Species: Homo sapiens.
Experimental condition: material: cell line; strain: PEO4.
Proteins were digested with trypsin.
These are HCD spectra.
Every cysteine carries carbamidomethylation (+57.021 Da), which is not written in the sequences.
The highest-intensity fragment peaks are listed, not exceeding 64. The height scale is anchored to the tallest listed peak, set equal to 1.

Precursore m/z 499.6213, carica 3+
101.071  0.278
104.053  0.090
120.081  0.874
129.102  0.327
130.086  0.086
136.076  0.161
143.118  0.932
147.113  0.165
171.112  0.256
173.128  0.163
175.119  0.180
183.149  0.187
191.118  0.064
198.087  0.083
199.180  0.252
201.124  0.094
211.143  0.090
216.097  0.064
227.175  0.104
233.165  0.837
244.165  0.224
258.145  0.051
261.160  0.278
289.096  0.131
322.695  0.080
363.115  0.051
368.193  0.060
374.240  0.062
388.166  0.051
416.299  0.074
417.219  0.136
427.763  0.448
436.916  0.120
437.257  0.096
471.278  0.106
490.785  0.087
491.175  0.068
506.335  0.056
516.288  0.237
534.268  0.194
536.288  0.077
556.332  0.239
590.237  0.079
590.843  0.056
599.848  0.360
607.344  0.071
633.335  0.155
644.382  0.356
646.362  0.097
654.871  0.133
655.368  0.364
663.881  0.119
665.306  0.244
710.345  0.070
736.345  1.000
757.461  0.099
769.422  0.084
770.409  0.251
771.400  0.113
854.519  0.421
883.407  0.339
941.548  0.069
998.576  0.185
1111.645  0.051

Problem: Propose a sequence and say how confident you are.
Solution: GIQSLGSPIKVNQR [almost certain]

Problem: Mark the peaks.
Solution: 175.119 (y1); 417.219 (y3); 516.288 (y4); 644.382 (y5); 322.695 (y5 2+); 757.461 (y6); 854.519 (y7); 427.763 (y7 2+); 941.548 (y8); 471.278 (y8 2+); 998.576 (y9); 556.332 (y10 2+); 599.848 (y11 2+); 663.881 (y12 2+); 171.112 (b2); 490.785 (y9-H2O 2+); 590.843 (y11-H2O 2+); 654.871 (y12-H2O 2+); 655.368 (y12-NH3 2+); 368.193 (b4-H2O); 143.118 (a2); 258.145 (internal-SLG); 101.071 (immonium Q)

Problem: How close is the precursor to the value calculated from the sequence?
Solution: Theoretical m/z 499.6230; mass error -3.3 ppm.

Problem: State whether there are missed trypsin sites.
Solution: The peptide has 1, after K10.

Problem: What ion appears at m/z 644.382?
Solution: That peak, m/z 644.382, is y5: the last 5 residues (KVNQR), charge 1+.

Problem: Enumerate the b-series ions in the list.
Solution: b2.